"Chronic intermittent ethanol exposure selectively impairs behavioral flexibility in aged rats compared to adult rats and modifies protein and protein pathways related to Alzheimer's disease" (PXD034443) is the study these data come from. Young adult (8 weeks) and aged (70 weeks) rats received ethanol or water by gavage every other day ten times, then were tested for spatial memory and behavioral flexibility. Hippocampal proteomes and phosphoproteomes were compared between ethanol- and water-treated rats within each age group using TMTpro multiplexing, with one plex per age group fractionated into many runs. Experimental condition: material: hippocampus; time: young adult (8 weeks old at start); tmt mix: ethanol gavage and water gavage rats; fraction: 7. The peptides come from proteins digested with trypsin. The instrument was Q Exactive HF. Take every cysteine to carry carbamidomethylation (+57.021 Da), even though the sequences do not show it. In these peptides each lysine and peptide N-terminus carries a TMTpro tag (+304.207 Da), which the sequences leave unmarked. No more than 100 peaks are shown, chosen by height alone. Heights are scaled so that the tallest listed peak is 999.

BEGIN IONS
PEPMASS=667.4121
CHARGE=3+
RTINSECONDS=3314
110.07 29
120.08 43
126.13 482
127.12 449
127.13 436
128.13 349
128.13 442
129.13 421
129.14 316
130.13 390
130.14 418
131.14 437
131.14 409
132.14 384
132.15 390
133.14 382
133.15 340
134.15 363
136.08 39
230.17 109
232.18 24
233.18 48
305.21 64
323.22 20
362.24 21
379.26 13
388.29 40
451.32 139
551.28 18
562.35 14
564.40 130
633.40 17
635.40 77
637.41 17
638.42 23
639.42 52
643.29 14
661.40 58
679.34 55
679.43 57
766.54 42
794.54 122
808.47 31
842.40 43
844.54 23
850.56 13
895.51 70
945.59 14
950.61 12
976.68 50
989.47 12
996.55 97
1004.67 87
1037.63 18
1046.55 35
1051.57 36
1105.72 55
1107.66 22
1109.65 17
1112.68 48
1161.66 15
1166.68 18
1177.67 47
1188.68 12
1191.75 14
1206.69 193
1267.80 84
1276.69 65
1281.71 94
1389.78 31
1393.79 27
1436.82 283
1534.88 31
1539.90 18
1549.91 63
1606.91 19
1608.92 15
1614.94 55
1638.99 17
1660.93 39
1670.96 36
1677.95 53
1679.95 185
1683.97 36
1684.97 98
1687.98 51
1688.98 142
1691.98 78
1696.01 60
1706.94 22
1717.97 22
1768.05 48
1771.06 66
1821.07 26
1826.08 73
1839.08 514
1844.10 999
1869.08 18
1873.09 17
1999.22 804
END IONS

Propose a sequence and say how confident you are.
- GKPITSEDIK | confident

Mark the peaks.
| m/z | ion |
|---|---|
| 451.32 | y1 |
| 564.40 | y2 |
| 679.43 | y3 |
| 808.47 | y4 |
| 895.51 | y5 |
| 996.55 | y6 |
| 1206.69 | y8 |
| 1638.99 | y9 |
| 362.24 | b1 |
| 794.54 | b2 |
| 1004.67 | b4 |
| 1105.72 | b5 |
| 661.40 | b7++ |
| 1436.82 | b8 |
| 1549.91 | b9 |
| 1188.68 | y8-H2O |
| 766.54 | a2 |
| 976.68 | a4 |
| 643.29 | PITSED internal |
| 305.21 | tag ion |
| 126.13 | reporter |
| 127.12 | reporter |
| 127.13 | reporter |
| 128.13 | reporter |
| 128.13 | reporter |
| 129.13 | reporter |
| 129.14 | reporter |
| 130.13 | reporter |
| 130.14 | reporter |
| 131.14 | reporter |
| 131.14 | reporter |
| 132.14 | reporter |
| 132.15 | reporter |
| 133.14 | reporter |
| 133.15 | reporter |
| 134.15 | reporter |

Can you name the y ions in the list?
y1, y2, y3, y4, y5, y6, y8 and y9.

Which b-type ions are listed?
b1, b2, b4, b5, b7, b8 and b9.

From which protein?
ATP-dependent 6-phosphofructokinase, muscle type (Pfkm, P47858), residues 271 to 280.